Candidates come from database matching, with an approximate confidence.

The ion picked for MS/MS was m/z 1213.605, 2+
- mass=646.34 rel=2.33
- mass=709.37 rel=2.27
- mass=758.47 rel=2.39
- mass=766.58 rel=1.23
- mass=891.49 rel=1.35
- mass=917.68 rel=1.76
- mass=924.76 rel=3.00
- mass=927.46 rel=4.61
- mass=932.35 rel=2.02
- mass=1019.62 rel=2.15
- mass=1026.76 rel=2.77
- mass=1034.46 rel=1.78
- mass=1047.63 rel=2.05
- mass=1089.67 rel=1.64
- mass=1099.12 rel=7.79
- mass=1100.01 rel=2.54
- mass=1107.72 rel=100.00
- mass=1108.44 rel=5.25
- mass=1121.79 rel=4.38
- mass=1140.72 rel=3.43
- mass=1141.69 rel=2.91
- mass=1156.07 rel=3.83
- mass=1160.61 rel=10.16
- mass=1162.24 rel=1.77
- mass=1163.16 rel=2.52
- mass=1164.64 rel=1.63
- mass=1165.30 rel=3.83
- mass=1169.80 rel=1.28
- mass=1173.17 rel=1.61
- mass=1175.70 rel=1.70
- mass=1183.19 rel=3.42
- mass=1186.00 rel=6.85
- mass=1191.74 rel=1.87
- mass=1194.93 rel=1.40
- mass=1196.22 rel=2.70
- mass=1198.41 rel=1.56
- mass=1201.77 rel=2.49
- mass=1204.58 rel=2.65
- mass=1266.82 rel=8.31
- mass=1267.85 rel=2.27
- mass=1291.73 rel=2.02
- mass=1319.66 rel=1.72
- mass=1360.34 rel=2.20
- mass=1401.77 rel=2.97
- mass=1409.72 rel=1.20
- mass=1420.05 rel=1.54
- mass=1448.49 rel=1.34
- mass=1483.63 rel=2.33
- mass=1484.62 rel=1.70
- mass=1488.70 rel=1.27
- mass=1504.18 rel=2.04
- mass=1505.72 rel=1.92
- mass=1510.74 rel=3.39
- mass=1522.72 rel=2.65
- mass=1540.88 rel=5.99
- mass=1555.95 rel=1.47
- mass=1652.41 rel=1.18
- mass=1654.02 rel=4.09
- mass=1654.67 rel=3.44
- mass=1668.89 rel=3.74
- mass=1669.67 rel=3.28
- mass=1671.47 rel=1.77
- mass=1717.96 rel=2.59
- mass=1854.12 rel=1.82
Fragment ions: 1107.72: y23^2+ | 1160.61: b11 | 1266.82: y14 | 1540.88: y17 | 1668.89: y18 | 1401.77: b14 | 1717.96: b18 | 758.47: b7 | 1267.85: y14 isotope | 766.58: y8
Top candidate: VIPGFMIQGGC(+57.02)PSGTGTGGPGHTIK, probability 0.99
Cleavages seen: 7 of 24
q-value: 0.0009
Observed mass: 2425.195 Da

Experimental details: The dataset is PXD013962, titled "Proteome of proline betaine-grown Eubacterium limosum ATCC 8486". The origin of the sample is Eubacterium limosum. Sample conditions: strain: ATCC 8486; material: cells; medium: defined medium with 50 mM proline betaine; treatment: growth substrate proline betaine. The digesting enzyme was trypsin. Acquisition was done on Orbitrap Fusion. Low-resolution MS/MS; allow 0.5 m/z on fragment masses.